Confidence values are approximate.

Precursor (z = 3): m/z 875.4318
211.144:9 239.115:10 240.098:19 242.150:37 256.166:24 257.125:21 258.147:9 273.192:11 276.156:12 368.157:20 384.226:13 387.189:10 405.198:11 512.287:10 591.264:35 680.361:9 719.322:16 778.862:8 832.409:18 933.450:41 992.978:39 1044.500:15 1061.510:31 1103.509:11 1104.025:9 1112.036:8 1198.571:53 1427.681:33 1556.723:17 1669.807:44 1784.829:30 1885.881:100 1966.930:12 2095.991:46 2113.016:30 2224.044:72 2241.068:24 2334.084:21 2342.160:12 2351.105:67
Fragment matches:
m/z 276.156: y2 +EK
m/z 405.198: y3 +E
m/z 591.264: y5 +GE
m/z 719.322: y6 +Q
m/z 832.409: y7 +L
m/z 933.450: y8 +T
m/z 1061.510: y9 +Q
m/z 1198.571: y10 +H
m/z 1427.681: y12 +TQ
m/z 1556.723: y13 +E
m/z 778.862: y13²⁺
m/z 1669.807: y14 +L
m/z 1784.829: y15 +D
m/z 1885.881: y16 +T
m/z 992.978: y17²⁺ +V
m/z 2113.016: y18 +Q
m/z 2241.068: y19 +Q
m/z 256.166: b3 +AAL
m/z 384.226: b4 +Q
m/z 512.287: b5 +Q
m/z 258.147: y2-H2O
m/z 387.189: y3-H2O
m/z 1966.930: y17-H2O
m/z 2095.991: y18-NH3
m/z 2224.044: y19-NH3
m/z 1112.036: y19-H2O²⁺
m/z 2351.105: y20-H2O
m/z 242.150: int(LQ)
m/z 257.125: int(QQ)
Assignment: AALQQQVTDLETQHQTLQGEEEK
Confidence: confident
Molecular formula: C109H178N32O43; Calculated monoisotopic mass: 2623.2726 Da; Precursor mass error: +0.4 ppm; Backbone bonds with an ion: 17 of 22; Organism: Streptomyces rimosus; Neutral mass: 2623.274 Da; Residues whose order the peaks leave open: A1-L3, T12-Q13, G19-E20, E22-K23

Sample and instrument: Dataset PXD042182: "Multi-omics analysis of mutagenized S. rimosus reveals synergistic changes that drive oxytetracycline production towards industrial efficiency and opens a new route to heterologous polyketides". The sample under study is from Streptomyces rimosus subsp. rimosus. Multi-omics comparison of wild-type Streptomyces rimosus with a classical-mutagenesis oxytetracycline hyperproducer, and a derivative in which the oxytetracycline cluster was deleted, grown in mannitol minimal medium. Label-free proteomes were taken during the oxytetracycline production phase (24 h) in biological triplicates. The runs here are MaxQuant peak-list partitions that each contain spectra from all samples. The sample: material: cells. The peptides result from digestion with trypsin. Data acquired on Q Exactive HF. Fragment peaks have been charge-reduced to 1+ wherever their charge could be determined.